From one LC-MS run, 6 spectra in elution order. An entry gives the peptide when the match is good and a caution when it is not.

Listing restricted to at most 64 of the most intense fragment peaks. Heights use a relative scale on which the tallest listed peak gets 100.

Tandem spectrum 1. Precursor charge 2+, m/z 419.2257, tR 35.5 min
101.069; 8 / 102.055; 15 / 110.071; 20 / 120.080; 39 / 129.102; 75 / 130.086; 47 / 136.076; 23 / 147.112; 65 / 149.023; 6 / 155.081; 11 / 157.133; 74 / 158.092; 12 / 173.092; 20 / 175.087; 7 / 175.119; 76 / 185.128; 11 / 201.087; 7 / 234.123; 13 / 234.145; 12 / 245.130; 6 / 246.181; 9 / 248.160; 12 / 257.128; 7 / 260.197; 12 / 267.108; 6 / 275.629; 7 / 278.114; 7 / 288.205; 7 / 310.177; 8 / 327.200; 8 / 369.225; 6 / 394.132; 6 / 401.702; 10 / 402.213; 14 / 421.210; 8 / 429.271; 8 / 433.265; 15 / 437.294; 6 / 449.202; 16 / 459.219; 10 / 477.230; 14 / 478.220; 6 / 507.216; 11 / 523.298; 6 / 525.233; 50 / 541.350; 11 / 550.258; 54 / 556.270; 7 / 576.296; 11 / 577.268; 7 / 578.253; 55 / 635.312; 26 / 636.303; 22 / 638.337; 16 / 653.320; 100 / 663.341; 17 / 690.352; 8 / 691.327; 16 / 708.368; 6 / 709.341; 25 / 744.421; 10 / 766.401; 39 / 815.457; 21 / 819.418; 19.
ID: AIQNELK and a sodium ion in place of a proton (+21.982 Da), position not fixed by the fragments 90%
Ion assignments: y5 at 653.32, y1-H2O at 129.10, a2 at 157.13, y1 at 147.11, b5 at 578.25, a5 at 550.26, y1-NH3 at 130.09, y6 at 766.40, y5-H2O at 635.31, y5-NH3 at 636.30, a6 at 663.34, b6 at 691.33, y2 at 260.20, b2 at 185.13, int IQNE[Cation:Na] at 507.22, int QNE[Cation:Na] at 394.13

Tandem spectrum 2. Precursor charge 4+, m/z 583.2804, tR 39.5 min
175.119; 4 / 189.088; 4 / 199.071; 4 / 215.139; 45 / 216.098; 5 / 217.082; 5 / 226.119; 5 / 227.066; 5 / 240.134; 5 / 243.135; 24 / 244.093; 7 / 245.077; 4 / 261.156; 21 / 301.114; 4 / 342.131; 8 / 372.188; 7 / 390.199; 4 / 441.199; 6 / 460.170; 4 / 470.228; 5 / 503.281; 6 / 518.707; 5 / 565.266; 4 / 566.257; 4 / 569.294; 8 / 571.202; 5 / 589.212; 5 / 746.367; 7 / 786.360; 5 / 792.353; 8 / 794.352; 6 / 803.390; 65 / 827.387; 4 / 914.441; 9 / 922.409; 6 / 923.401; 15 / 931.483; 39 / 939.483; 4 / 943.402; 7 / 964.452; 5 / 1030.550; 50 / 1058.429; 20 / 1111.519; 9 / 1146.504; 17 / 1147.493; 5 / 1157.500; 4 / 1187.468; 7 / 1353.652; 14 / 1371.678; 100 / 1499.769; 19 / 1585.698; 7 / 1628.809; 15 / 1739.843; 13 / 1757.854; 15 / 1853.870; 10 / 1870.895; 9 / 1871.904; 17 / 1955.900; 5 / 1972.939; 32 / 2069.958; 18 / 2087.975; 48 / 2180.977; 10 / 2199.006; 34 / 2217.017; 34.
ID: no confident match

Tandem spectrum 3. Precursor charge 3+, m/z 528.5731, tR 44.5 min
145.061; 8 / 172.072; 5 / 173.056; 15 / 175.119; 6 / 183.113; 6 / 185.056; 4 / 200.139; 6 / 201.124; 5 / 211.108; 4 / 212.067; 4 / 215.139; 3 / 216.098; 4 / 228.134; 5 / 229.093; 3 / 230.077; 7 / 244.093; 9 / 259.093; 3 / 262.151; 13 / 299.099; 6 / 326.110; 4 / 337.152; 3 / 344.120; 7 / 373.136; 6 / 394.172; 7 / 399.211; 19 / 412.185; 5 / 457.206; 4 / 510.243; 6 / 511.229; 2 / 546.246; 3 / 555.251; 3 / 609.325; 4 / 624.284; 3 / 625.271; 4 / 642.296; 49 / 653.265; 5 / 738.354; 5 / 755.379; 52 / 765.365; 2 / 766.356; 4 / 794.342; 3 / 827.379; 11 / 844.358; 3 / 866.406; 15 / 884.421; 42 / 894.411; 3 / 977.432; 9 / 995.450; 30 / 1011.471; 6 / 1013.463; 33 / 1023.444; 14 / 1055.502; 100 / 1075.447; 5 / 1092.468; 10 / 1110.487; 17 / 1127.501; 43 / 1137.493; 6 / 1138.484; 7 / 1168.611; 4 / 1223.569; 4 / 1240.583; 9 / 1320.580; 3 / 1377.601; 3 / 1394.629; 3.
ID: N[Deamidated]GGNLNEELNEHSR 90%
Modified residues: deamidation on N1
Share of listed intensity explained: 65%
Ion assignments: y6 at 755.38, y5 at 642.30, y9 at 1127.50, y7 at 884.42, y8 at 1013.46, y8-H2O at 995.45, y3 at 399.21, y9-NH3 at 1110.49, b2 at 173.06, y7-H2O at 866.41, y2 at 262.15, y10 at 1240.58, int NE at 244.09, a2 at 145.06, b3 at 230.08, b4 at 344.12, int NEE at 373.14, y1 at 175.12, y4-H2O at 510.24, int NL-CO at 200.14, int NL at 228.13, int GN at 172.07, y6-NH3 at 738.35, b12-NH3^2 at 653.27, y10-NH3 at 1223.57, int NE-CO at 216.10, b5 at 457.21, b3-H2O at 212.07, y5-NH3 at 625.27, b4-H2O at 326.11, y12-NH3 at 1394.63, y9-H2O^2 at 555.25, int EE at 259.09, int GGN at 229.09, y5-H2O at 624.28, y4-NH3 at 511.23

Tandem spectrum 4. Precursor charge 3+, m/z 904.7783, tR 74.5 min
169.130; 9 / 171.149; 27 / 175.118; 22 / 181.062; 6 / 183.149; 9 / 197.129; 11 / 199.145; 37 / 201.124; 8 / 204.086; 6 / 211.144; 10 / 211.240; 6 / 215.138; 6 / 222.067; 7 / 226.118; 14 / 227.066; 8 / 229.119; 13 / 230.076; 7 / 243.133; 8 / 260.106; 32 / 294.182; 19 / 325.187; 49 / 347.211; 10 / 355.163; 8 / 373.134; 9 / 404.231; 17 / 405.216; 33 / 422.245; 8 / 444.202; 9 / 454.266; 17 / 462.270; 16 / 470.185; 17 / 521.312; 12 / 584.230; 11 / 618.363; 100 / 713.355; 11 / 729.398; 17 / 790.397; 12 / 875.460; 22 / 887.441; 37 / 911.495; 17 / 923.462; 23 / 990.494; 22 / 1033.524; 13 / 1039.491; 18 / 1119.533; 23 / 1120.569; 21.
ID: VVMQPIKN[Deamidated]PGAEDNVEDEQPVQFK 60%; VVMQ[Deamidated]PIKNPGAEDNVEDEQPVQFK 20%; VVMQPIKNPGAEDN[Deamidated]VEDEQPVQFK 10%
Ion assignments, taking the likeliest candidate: y5 at 618.36, int QPV at 325.19, b2 at 199.15, y3-NH3 at 405.22, int MQ at 260.11, a2 at 171.15, y9 at 1119.53, y7 at 875.46, y8 at 990.49, y2 at 294.18, y3-H2O at 404.23, y6-NH3 at 729.40, int PIKN[Deamidated] at 454.27, b8 at 911.50, int QP at 226.12, int VE at 229.12, y4 at 521.31, int PV at 197.13, int PGAEDN at 584.23, int PI at 211.14, int PI-CO at 183.15, int DEQ at 373.13, y3 at 422.25, int EQP at 355.16, int VE-CO at 201.12, int DN at 230.08

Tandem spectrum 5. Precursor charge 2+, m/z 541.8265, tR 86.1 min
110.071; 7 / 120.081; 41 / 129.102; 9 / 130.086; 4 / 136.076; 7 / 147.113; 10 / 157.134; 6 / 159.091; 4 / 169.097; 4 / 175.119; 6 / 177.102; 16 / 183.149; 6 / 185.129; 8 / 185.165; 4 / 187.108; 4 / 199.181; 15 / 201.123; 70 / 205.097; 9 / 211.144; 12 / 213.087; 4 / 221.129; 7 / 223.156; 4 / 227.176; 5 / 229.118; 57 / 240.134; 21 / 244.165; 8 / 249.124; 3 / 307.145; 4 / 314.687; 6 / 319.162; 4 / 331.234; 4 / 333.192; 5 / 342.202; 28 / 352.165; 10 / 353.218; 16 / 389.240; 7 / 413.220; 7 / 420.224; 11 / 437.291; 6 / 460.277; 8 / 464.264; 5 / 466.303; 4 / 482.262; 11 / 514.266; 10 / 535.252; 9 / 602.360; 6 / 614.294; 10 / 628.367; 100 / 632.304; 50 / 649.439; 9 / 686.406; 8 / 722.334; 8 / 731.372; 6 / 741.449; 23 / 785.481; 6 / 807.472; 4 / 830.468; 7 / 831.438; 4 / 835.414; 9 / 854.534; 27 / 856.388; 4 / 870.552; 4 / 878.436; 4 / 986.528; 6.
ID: DILIPAALEK 99%
Modified residues: none
Share of listed intensity explained: 56%
Ion assignments: y6 at 628.37, a2 at 201.12, b2 at 229.12, b3 at 342.20, y8 at 854.53, y7 at 741.45, int PAA at 240.13, int IPAA at 353.22, int IL-CO at 199.18, int IP at 211.14, int PAALE at 482.26, y1 at 147.11, y1-H2O at 129.10, y4 at 460.28, int AL at 185.13, y3 at 389.24, y6^2 at 314.69, int IP-CO at 183.15, int AL-CO at 157.13, int IL at 227.18, int PA at 169.10, y1-NH3 at 130.09

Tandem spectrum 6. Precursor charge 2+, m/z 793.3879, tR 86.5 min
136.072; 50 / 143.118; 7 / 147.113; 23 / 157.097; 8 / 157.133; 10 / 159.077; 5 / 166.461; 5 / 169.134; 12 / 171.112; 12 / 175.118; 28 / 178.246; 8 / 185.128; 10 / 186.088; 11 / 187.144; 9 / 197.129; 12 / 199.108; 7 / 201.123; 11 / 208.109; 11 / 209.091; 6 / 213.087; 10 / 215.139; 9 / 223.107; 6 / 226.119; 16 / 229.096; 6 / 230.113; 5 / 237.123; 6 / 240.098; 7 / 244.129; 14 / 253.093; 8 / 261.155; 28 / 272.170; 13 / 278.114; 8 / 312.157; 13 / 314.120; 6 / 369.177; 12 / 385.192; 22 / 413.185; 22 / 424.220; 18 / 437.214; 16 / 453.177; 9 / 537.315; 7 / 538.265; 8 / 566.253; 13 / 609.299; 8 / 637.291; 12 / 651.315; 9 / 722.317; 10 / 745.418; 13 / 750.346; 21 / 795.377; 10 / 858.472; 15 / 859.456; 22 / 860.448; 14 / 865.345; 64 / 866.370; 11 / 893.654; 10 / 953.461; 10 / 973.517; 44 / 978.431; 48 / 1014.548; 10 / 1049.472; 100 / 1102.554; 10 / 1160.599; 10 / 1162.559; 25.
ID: C[Pyro-carbamidomethyl]IGVAEHDIAIYNK 70%
Ion assignments: b10 at 1049.47, b8 at 865.35, b9 at 978.43, y8 at 973.52, y2 at 261.16, b11 at 1162.56, y1 at 147.11, b4 at 413.19, a4 at 385.19, y3 at 424.22, int VAEH at 437.21, y2-NH3 at 244.13, int IG at 171.11, int IA at 185.13, y9 at 1102.55, int IA-CO at 157.13, int HD at 253.09, int GV at 157.10, int YN at 278.11, int IG-CO at 143.12, b3 at 314.12

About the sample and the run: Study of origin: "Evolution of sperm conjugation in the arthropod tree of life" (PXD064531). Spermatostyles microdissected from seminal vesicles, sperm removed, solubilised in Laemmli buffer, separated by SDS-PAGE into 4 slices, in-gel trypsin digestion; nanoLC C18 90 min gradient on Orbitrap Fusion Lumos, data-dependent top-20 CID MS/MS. Recorded for this sample: organism: Cuerna striata; material: spermatostyles (pooled from several males); extract: SDS-PAGE gel slice, in-gel tryptic digest; fraction: gel slice 2. Proteolysis was carried out with trypsin. The instrument in this experiment was Orbitrap Fusion Lumos.